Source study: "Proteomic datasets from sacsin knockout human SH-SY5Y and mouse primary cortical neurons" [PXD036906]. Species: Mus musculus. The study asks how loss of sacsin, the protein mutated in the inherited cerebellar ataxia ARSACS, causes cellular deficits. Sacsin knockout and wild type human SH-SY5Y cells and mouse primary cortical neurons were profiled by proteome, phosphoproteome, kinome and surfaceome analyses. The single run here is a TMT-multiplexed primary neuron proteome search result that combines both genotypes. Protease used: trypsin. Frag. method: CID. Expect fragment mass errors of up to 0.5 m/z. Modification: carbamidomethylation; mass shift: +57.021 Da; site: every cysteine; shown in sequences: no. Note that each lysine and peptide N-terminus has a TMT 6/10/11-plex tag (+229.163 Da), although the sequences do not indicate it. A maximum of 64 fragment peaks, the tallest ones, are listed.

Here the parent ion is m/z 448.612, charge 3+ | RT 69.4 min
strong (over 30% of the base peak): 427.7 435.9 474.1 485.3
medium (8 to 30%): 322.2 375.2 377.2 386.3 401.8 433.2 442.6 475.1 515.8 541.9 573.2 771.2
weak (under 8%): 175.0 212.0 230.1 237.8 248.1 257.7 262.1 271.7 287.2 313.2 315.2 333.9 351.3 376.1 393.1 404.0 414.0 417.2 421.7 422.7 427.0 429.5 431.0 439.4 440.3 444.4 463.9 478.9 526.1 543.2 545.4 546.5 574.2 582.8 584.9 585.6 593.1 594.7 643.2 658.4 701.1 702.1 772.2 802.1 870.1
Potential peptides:
1) QAITQVVISR (near certain)
Formula: C56[13C]4H107N16[15N]O17
Share of listed intensity explained: 71%
Species: Mus musculus
Neutral mass: 1342.814 Da
Stretches of unproven order: Q1-I3, S9-R10
Peak identities: y2 (262.1) | y3 (375.2) | y4 (474.1) | y5 (573.2) | y5^2 (287.2) | y6^2 (351.3) | y7^2 (401.8) | b4 (643.2) | b4^2 (322.2) | b5 (771.2) | b5^2 (386.3) | b6^2 (435.9) | b7^2 (485.3) | b8^2 (541.9) | b5-H2O^2 (377.2) | p-H2O^3 (442.6) | y3 13C (376.1) | y4 13C (475.1) | y5 13C (574.2) | b5 13C (772.2)